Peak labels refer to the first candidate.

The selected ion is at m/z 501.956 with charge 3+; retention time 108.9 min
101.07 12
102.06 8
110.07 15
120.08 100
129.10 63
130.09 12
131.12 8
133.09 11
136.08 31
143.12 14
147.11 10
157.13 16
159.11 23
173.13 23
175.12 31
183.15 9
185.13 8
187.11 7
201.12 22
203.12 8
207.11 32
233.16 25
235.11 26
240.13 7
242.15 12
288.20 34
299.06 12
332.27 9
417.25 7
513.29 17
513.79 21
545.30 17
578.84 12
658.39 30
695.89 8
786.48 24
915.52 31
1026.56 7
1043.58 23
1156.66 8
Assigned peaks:
y1 +R: 175.12
y2 +I: 288.20
y3 +E: 417.25
y4 +Q: 545.30
y5 +L: 658.39
y6 +K: 786.48
y7 +E: 915.52
y8 +Q: 1043.58
y9 +L: 1156.66
y9^2: 578.84
y11^2 +SF: 695.89
b2 +IS: 201.12
y8-NH3: 1026.56
y8-H2O^2: 513.29
y8-NH3^2: 513.79
a2: 173.13
internal SF-CO: 207.11
internal SF: 235.11
internal LQ: 242.15
Imm-Q: 101.07
Imm-E: 102.06
Imm-F: 120.08
Peptide call: ISFLQEKLQEIR
P(correct): 99%
Alternatives: n/a
Modifications: none
Formula: C68H114N18O20
Calculated mass: 1502.8457 Da
Share of listed intensity explained: 64%
Bond coverage: 11 of 11
Order taken from the database: none

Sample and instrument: The material is from Homo sapiens. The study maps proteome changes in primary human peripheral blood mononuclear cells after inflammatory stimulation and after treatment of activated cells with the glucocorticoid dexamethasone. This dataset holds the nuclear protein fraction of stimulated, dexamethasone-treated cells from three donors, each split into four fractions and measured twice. Protein cleavage by trypsin. Dissociation method: HCD.